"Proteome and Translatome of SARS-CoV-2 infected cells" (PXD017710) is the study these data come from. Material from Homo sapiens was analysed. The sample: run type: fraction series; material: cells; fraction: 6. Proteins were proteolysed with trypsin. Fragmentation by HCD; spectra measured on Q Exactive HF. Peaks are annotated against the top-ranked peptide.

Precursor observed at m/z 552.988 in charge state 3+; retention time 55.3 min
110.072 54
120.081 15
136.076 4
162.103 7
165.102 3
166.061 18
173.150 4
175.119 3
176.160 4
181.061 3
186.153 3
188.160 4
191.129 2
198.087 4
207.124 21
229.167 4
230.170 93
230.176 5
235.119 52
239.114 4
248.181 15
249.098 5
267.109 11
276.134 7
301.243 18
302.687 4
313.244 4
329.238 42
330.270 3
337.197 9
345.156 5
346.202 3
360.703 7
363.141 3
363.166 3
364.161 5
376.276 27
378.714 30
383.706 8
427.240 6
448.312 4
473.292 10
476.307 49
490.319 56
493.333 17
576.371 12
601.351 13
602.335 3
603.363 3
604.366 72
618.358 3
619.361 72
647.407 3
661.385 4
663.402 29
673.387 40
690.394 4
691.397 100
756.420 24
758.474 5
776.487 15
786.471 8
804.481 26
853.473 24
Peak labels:
- 376.276: y(1)
- 490.319: y(2)
- 619.361: y(3)
- 756.420: y(4)
- 378.714: y(4)++
- 853.473: y(5)
- 427.240: y(5)++
- 329.238: b(1)
- 476.307: b(2)
- 604.366: b(3)
- 691.397: b(4)
- 804.481: b(5)
- 473.292: y(2)-NH3
- 601.351: y(3)-H2O
- 602.335: y(3)-NH3
- 673.387: b(4)-H2O
- 786.471: b(5)-H2O
- 301.243: a(1)
- 448.312: a(2)
- 576.371: a(3)
- 663.402: a(4)
- 776.487: a(5)
- 207.124: PH-CO internal
- 235.119: PH internal
- 239.114: HE-CO internal
- 249.098: HE-H2O internal
- 267.109: HE internal
- 276.134: FQ internal
- 345.156: FQS-H2O internal
- 363.166: FQS internal
- 364.161: PHE internal
- 110.072: imm H
- 120.081: imm F
- 230.170: intact tag
Candidate peptides:
#1 (+229.16)-VFQSLPHENK(+229.16) (firm)
Cleavages seen: 9 of 9; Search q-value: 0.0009; Protein match: Cystatin-B (CSTB, P04080); Species: Homo sapiens; Order taken from the database: none